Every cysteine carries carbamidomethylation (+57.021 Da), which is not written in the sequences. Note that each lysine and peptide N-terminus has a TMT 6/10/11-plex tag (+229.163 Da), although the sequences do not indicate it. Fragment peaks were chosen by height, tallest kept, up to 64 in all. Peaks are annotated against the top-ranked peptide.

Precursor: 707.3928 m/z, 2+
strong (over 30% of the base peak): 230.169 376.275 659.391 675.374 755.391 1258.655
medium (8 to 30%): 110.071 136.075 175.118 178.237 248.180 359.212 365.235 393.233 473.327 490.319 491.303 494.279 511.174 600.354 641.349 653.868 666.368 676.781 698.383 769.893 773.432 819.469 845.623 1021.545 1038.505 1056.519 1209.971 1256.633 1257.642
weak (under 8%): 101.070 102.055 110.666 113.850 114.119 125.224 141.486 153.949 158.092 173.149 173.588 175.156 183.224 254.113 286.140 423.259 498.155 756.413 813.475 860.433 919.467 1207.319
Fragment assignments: y(1) +K = 376.28, y(2) +D = 491.30, y(4) +PA = 659.39, y(5) +N = 773.43, y(7) +TF = 1021.55, b(1) +Y = 393.23, b(2) +T = 494.28, b(3) +F = 641.35, b(4) +N = 755.39, b(7) +PAD = 1038.51, y(5)-NH3 = 756.41, a(1) = 365.24, parent-H2O^2 = 698.38, imm. Y = 136.08, intact tag = 230.17
Peptide: YTFNPADK
Chance of being right: 99%
Monoisotopic mass: 1412.7706 Da; Precursor mass error: +0.3 ppm; Source protein: Pepsin A (LOC101080826, A0ABI7YDI5); Location: 45-52; Residues whose order the peaks leave open: P5-A6

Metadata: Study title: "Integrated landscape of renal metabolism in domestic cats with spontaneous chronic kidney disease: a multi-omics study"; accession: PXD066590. Source organism: Felis catus. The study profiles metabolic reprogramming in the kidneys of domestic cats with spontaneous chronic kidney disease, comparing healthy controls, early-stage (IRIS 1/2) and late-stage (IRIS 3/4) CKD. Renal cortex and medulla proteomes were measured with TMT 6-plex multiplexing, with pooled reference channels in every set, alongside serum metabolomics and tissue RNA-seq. Sample details: material: kidney cortex. Digest: trypsin. The mass spectrometer was Orbitrap Fusion Lumos.